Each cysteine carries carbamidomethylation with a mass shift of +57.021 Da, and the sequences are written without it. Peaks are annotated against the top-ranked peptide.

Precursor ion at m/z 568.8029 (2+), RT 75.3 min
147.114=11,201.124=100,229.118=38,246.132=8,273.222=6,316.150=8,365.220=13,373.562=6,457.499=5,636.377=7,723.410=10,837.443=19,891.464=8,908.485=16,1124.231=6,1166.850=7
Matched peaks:
y1+ +K: 147.11
y3+ +FA: 365.22
y6+ +TGI: 636.38
y7+ +S: 723.41
y8+ +N: 837.44
y9+ +A: 908.49
b2+ +DL: 229.12
y9-NH3+: 891.46
a2+: 201.12
Shortlist:
1. DLANSTGIFAK, 99%
Chemical formula: C50H81N13O17 | Precursor error: +3.4 ppm | Bond coverage: 6 of 10 | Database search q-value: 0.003 | Observed mass: 1135.591 Da

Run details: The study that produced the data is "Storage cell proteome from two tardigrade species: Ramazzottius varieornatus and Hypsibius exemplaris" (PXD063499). Organisms in this study: Ramazzottius varieornatus and Hypsibius exemplaris. Sample conditions: material: storage cells; treatment: starved 48 h. The proteins had been digested by trypsin. Spectra were recorded on Orbitrap Exploris 480 using HCD fragmentation.